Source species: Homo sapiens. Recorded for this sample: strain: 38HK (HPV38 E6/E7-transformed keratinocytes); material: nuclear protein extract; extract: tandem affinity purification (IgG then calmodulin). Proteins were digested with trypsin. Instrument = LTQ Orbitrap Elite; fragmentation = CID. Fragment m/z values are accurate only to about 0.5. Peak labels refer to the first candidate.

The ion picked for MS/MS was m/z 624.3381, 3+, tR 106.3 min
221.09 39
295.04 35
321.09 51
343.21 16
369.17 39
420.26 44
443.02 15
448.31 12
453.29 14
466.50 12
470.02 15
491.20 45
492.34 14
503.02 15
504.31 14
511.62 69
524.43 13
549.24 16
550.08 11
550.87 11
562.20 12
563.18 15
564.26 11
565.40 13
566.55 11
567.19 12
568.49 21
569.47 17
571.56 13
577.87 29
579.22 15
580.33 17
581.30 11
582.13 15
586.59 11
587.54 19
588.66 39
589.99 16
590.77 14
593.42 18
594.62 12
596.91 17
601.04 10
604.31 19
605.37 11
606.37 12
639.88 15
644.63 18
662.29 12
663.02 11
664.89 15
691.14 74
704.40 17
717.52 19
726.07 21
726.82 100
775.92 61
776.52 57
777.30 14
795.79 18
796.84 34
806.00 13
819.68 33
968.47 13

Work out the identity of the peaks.
321.09 y3 | 420.26 y4 | 491.20 y5 | 492.34 y5 iso1 | 504.31 b9-H2O++ | 549.24 y10++ | 577.87 b10++ | 604.31 y6 | 662.29 b6 | 691.14 b12++ | 726.07 y14++ | 726.82 b13++ | 775.92 b14++ | 806.00 y15++ | 819.68 b15++

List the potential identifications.
FIC(+57.02)IGALYSELLAVSSK
Chance of being right: 0.99